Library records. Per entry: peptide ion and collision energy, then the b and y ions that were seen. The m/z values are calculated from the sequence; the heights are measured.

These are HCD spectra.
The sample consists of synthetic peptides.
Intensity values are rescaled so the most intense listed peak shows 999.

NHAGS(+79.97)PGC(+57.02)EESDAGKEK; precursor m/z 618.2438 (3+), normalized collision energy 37
147.113 : 150 y1
252.109 : 819 b2
266.658 : 70 y5^2
276.155 : 170 y2
323.146 : 370 b3
351.124 : 50 b7^2
367.688 : 100 y7^2
380.168 : 80 b4
404.250 : 120 y3
461.272 : 440 y4
532.309 : 819 y5
547.166 : 120 b5
576.745 : 100 y10^2
647.336 : 470 y6
653.783 : 310 y12^2
701.240 : 460 b7
734.368 : 999 y7
861.271 : 120 b8
863.411 : 729 y8
992.453 : 619 y9
1152.484 : 170 y10
1209.505 : 160 y11

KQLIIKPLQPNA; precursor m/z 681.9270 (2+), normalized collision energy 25
204.098 : 50 y2
257.161 : 90 b2
301.151 : 999 y3
370.245 : 140 b3
429.209 : 40 y4
483.329 : 170 b4
531.855 : 40 b9^2
580.382 : 70 b10^2
596.413 : 240 b5
617.880 : 100 y11^2
637.403 : 120 b11^2
639.346 : 240 y6
724.508 : 130 b6
767.441 : 180 y7
880.525 : 250 y8
993.609 : 180 y9
1062.703 : 699 b9
1106.693 : 310 y10
1234.752 : 100 y11

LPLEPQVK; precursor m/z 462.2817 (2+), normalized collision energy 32
147.113 : 70 y1
211.144 : 210 b2
246.181 : 50 y2
357.213 : 20 y6^2
374.240 : 20 y3
405.740 : 999 y7^2
453.271 : 30 b4
471.293 : 609 y4
600.335 : 280 y5
678.382 : 10 b6
713.419 : 440 y6
810.472 : 220 y7